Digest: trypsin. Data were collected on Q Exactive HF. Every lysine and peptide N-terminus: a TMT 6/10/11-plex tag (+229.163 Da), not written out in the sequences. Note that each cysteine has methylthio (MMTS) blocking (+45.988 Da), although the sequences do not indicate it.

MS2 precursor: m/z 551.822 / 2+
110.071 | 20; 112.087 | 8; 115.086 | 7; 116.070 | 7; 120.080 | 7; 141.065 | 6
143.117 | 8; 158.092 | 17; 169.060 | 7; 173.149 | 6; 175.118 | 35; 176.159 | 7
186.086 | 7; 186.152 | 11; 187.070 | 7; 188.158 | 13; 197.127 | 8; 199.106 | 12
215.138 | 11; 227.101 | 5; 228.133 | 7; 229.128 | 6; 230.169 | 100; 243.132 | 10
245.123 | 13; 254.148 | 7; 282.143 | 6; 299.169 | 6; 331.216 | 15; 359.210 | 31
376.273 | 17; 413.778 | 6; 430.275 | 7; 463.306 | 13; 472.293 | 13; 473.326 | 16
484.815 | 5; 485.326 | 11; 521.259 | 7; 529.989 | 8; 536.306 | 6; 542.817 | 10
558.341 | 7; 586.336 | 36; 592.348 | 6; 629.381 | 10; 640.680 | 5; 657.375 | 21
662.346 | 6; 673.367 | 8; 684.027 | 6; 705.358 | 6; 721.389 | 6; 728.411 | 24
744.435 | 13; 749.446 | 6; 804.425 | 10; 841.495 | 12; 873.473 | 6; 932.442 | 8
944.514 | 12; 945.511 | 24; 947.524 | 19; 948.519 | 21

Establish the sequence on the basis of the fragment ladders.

The precursor ion (m/z 551.822, charge 2+) has a neutral mass of 1101.629 Da.

Starting from a proton (1.007), the b series reads from the N-terminus:
b1 359.210: +358.203 = E with the terminal +229.16
b2 472.293: +113.083 = L/I
b3 586.336: +114.043 = N
b4 657.375: +71.039 = A
b5 728.411: +71.036 = A
b6 841.495: +113.084 = L/I
What is left from the last b ion to MH+ less water: 243.13 = a mass that would fit R + S

So far the sequence reads ELNAAL<gap 243.13>, with masses in place of the unread parts. L stands for leucine or isoleucine, which have the same mass.

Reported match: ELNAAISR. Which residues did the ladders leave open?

Gap 243.13 -> SR (243.133)
Whole peptide: calculated 1101.635 Da, measured 1101.629.

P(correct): 0.99
Peak annotations: y1 +R at 175.118, y7 at 744.435, b1 +E at 359.210, b2 +L at 472.293, b3 +N at 586.336, b4 +A at 657.375, b5 +A at 728.411, b6 +I at 841.495, y1-NH3 at 158.092, y2-NH3 at 245.123, a1 at 331.216, a3 at 558.341, a4 at 629.381, parent-H2O^2 at 542.817, int LNA at 299.169, immonium R-NH3 at 112.087, intact tag at 230.169